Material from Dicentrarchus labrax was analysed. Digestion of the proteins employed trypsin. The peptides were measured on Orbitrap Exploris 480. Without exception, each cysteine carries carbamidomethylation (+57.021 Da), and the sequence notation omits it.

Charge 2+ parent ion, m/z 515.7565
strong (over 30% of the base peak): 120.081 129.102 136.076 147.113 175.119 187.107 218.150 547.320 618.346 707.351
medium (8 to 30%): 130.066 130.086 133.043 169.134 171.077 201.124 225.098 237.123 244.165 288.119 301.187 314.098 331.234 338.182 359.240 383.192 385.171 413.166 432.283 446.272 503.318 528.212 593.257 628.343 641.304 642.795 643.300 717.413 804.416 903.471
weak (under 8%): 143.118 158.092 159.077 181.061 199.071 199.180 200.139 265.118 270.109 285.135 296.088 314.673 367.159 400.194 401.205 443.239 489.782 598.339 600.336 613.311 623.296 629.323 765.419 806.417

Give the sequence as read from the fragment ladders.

Precursor (2+) at m/z 515.7565: neutral mass 1029.498 Da.

y ladder, starting at 19.018 for water plus a proton, read from the C-terminus:
y1 147.113: +128.095 = K
y2 218.150: +71.037 = A
y3 331.234: +113.084 = L/I
y4 432.283: +101.049 = T
y5 503.318: +71.035 = A
y6 618.346: +115.028 = D
y7 717.413: +99.067 = V
From the final y ion to the whole peptide (MH+): 313.09 = a gap, not read here

b series, N-terminal residue first, counted from a proton (1.007):
b 199.071: +198.064 = a gap, not read here
b 314.098: +115.027 = D
b 413.166: +99.068 = V

What the steps support is [198.064 Da]DVDATLAK; they leave the rest open. Each L may be isoleucine.

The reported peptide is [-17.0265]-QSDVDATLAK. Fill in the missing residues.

Gap 198.064 -> [-17.0265]-QS (198.064)
Whole peptide: calculated 1029.498 Da, measured 1029.498.

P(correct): 99%
Assigned peaks: 147.113: y1, 218.150: y2, 331.234: y3, 432.283: y4, 503.318: y5, 618.346: y6, 717.413: y7, 199.071: b2, 314.098: b3, 413.166: b4, 129.102: y1-H2O, 130.086: y1-NH3, 200.139: y2-H2O, 201.124: y2-NH3, 600.336: y6-H2O, 181.061: b2-H2O, 296.088: b3-H2O, 171.077: a2, 385.171: a4, 270.109: internal-DAT-H2O, 288.119: internal-DAT, 401.205: internal-DATL